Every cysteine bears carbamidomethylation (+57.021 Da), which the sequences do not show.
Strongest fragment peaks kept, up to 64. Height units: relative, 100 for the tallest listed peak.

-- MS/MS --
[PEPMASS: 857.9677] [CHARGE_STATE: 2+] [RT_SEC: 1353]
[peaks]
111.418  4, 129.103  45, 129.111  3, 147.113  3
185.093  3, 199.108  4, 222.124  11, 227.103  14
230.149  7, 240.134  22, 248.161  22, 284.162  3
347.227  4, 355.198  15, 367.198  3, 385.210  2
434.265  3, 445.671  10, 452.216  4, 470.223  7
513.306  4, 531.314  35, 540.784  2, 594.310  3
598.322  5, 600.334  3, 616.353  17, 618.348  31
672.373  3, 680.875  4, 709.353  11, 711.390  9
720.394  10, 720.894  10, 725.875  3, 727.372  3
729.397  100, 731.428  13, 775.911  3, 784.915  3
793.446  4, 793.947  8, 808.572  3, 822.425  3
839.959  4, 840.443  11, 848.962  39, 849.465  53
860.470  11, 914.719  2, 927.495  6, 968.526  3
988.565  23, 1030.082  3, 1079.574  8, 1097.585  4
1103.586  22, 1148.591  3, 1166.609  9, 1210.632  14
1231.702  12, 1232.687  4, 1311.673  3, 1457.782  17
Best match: EKPEKDKEISPSVTK (very strong, 99%)
Modified residues: none
Formula: C74H127N19O27
Calculated monoisotopic mass: 1713.9149 Da
Intensity explained: 85%
Bond coverage: 14 of 14
Precursor neutral mass: 1713.921 Da
Order taken from the database: none
Peaks accounted for:
129.103  y1-H2O
147.113  y1
185.093  int SP
199.108  int PE-CO
227.103  int PE
230.149  a2
240.134  b2-H2O
248.161  y2
284.162  int PSV
347.227  y3
355.198  b3
385.210  int ISPS
434.265  y4
470.223  int PEKD
513.306  y5-H2O
531.314  y5
540.784  b9-NH3^2+
598.322  int PEKDK
600.334  y6-H2O
616.353  y11^2+
618.348  y6
680.875  y12^2+
709.353  b6-H2O
720.394  y13-H2O^2+
720.894  y13-NH3^2+
725.875  b13-NH3^2+
727.372  b6
729.397  y13^2+
731.428  y7
775.911  b14-H2O^2+
784.915  b14^2+
793.446  y14^2+
793.947  y14^2+ iso1
848.962  precursor-H2O^2+
849.465  precursor-NH3^2+
860.470  y8
988.565  y9
1079.574  b9-H2O
1097.585  b9
1103.586  y10
1166.609  b10-H2O
1231.702  y11
1457.782  y13

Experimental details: The sample originates from Homo sapiens. Proteins were cut into peptides with trypsin. The fragmentation method was HCD.